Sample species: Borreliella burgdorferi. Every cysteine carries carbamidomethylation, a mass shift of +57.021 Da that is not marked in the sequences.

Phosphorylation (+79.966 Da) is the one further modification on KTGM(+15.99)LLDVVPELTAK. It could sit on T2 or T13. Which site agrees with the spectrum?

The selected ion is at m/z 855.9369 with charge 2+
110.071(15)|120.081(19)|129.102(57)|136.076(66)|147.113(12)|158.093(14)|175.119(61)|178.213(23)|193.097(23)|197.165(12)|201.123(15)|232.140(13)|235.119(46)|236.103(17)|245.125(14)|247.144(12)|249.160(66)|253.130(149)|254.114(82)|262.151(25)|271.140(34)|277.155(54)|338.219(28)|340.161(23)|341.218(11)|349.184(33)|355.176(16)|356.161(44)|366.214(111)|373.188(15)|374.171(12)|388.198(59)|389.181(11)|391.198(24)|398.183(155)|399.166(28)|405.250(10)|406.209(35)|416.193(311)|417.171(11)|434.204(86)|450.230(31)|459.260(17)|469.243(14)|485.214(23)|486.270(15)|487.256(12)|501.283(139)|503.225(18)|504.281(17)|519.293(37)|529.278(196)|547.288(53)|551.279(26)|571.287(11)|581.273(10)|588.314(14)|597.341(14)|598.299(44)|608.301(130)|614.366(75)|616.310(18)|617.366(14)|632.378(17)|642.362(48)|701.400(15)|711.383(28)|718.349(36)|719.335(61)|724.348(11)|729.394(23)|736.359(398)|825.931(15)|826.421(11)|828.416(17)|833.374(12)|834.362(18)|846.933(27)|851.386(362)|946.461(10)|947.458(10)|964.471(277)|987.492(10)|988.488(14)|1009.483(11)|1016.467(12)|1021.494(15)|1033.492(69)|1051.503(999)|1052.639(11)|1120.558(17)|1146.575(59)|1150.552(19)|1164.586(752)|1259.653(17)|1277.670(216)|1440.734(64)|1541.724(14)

On the basis of y9 at 1051.503, y10 at 1164.586 and y11 at 1277.670, the site that fits is T13, not T2. The modification is assigned to T13: KTGM(+15.99)LLDVVPELT(+79.97)AK.

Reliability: 95%
Fragment annotation: y1-H2O (129.102) | y1 (147.113) | y2-NH3 (201.123) | b7 2+ (388.198) | y3 (399.166) | a4 (406.209) | b4-H2O (416.193) | b4-NH3 (417.171) | b4 (434.204) | a5 (519.293) | b5-H2O (529.278) | b5 (547.288) | b6-H2O (642.362) | parent-H2O 2+ (846.933) | y9-H2O (1033.492) | y9 (1051.503) | y10-H2O (1146.575) | y10 (1164.586) | y11-H2O (1259.653) | y11 (1277.670)